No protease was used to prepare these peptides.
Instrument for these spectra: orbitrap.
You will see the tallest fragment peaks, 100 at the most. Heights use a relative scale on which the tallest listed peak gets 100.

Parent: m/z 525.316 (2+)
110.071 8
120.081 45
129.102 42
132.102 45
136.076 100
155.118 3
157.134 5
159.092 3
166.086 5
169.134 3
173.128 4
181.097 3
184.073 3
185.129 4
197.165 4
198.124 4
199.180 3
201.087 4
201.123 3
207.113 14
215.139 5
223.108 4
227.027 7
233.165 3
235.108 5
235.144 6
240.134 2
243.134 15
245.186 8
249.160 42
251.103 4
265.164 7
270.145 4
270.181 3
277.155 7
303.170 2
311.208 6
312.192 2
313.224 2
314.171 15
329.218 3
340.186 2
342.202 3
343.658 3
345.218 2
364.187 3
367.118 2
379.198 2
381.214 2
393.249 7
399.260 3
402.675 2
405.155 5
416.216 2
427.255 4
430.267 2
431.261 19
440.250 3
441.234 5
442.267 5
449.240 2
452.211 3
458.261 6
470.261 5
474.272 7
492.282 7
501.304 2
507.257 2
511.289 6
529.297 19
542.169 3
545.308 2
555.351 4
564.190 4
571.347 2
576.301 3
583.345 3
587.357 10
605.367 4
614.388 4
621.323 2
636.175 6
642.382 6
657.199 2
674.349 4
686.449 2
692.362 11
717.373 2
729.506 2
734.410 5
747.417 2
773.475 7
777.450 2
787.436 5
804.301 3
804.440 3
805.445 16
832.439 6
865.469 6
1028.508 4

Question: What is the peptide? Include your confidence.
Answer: LYSKIEALL - very high, 99%

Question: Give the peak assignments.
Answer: 132.102: y1, 136.076: immonium Y, 245.186: y2, 249.160: a2, 277.155: b2, 311.208: int(SKI-H2O), 314.171: int(IEA), 329.218: int(SKI), 364.187: b3, 379.198: int(YSK), 427.255: y4-H2O, 442.267: int(KIEA), 458.261: int(SKIE), 474.272: b4-H2O, 492.282: b4, 587.357: b5-H2O, 605.367: b5, 686.449: y6, 734.410: b6, 773.475: y7, 777.450: a7, 787.436: b7-H2O, 805.445: b7

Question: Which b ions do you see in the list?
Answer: b2, b3, b4, b5, b6 and b7.

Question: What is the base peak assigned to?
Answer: For m/z 136.076, the assignment is immonium Y: the immonium ion of tyrosine.